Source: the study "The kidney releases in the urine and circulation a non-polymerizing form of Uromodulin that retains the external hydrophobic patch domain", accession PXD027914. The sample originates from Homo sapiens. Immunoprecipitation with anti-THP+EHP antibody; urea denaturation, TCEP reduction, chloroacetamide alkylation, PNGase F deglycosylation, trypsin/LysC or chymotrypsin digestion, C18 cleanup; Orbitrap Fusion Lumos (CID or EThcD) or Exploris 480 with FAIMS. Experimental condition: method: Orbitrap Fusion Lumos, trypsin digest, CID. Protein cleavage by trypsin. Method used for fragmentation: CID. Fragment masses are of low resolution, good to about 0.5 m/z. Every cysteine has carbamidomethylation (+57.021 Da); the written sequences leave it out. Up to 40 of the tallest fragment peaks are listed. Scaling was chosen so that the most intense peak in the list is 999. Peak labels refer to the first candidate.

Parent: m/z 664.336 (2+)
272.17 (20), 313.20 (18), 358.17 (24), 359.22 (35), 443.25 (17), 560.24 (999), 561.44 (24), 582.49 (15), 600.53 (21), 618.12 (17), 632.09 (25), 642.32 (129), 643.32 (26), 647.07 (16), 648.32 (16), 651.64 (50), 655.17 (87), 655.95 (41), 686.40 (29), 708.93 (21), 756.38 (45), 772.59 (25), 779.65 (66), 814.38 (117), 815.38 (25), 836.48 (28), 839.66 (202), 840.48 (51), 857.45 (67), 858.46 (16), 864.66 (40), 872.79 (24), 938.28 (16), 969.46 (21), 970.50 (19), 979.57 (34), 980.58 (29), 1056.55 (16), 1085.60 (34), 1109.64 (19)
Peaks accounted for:
y2: 272.17
b3: 358.17
y3: 359.22
y5: 642.32
y5 13C: 643.32
parent-H2O++: 655.17
b6: 686.40
y6: 756.38
y7: 857.45
y7 13C: 858.46
b8: 969.46
b9: 1056.55
y9: 1085.60
Leading candidate: LEN[+0.9840]ITNPWSPR [98%]
Mods: deamidation on N3; Chemical formula: C59H90N16O19; Explained intensity: 22%; Precursor neutral mass: 1326.657 Da; Order not shown by the fragments: L1-E2, P7-W8, P10-R11